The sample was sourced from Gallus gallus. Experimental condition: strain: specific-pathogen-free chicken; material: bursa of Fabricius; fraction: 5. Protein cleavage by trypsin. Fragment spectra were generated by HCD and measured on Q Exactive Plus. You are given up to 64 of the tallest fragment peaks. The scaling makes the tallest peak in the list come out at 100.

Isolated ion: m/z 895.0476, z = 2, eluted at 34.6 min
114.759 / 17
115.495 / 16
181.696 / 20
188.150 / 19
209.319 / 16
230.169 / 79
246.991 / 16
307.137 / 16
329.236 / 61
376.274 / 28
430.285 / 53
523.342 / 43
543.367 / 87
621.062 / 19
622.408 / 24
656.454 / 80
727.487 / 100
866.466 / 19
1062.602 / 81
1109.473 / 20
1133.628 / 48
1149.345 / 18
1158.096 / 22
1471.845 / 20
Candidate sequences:
1) (tmt)-VTLLAPVN(deam)EVFK(tmt) (probable)
Molecular formula: C79[13C]8H143N15[15N]2O22; Monoisotopic mass: 1788.0803 Da; Mass error: +0.2 ppm; Bonds covered: 9 of 11; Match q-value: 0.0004; Neutral mass: 1788.081 Da
Assignments: 376.274 = y1 +K(tmt) | 523.342 = y2 +F | 622.408 = y3 +V | 866.466 = y5 +N(deam)E | 1062.602 = y7 +PV | 1133.628 = y8 +A | 329.236 = b1 +(tmt)-V | 430.285 = b2 +T | 543.367 = b3 +L | 656.454 = b4 +L | 727.487 = b5 +A | 230.169 = tag ion